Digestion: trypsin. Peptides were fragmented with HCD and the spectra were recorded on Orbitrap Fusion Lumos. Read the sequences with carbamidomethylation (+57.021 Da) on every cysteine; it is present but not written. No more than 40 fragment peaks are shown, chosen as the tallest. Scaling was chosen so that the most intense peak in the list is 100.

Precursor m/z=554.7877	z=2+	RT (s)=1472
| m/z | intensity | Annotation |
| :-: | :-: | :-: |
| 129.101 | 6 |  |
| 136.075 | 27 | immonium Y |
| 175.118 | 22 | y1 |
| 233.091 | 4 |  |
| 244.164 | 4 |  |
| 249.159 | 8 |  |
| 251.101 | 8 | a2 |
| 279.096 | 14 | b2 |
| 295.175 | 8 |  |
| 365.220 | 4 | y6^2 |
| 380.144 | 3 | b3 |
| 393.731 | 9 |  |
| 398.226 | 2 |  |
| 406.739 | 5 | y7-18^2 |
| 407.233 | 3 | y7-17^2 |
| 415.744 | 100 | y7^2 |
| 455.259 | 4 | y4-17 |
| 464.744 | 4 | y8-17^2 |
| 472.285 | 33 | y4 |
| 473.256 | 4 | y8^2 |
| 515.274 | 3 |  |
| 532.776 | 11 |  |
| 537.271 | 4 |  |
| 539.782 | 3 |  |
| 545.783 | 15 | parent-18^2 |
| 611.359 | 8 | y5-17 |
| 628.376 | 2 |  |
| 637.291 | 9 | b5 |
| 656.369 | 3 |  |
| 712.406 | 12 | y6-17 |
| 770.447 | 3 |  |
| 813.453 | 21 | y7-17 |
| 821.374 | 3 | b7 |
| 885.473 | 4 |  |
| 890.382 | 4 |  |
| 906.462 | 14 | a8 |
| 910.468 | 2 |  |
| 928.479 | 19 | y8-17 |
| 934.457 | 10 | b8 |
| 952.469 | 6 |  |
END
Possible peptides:
#1 YDTTRPSLR | very strong
Calculated monoisotopic mass: 1107.5673 Da
Mass error: -5.8 ppm
Explained intensity: 80%
Cleavages seen: 6 of 8
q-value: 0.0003